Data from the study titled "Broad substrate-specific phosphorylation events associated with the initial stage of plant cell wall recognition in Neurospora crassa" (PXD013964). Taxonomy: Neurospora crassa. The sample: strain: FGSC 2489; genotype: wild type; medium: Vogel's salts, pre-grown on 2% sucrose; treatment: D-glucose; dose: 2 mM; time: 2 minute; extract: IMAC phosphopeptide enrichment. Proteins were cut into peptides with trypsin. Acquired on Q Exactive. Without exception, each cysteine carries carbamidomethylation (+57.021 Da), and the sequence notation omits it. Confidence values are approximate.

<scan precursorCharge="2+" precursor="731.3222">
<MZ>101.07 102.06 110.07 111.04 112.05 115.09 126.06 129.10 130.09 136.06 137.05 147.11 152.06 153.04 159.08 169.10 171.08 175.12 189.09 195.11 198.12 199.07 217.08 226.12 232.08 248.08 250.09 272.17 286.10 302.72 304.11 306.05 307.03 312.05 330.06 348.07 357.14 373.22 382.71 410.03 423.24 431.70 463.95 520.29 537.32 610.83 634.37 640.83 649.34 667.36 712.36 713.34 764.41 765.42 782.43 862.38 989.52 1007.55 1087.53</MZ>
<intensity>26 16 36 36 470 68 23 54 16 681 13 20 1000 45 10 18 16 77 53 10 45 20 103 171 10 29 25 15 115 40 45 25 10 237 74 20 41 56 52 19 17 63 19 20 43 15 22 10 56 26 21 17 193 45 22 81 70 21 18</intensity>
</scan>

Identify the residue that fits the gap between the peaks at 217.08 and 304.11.
They sit 87.03 apart, and that matches serine (S) (residue mass 87.03).

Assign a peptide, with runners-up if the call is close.
SESAPQPPQS[Phospho]PTR 98%

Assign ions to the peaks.
101.07 = Q immonium, 102.06 = E immonium, 175.12 = y1, 189.09 = a2, 199.07 = b2-H2O, 217.08 = b2, 286.10 = b3-H2O, 304.11 = b3, 357.14 = b4-H2O, 373.22 = y3, 382.71 = y7-H3PO4++, 431.70 = y7++, 764.41 = y7-H3PO4, 862.38 = y7, 989.52 = y9-H3PO4

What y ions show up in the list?
y1, y3 and y7.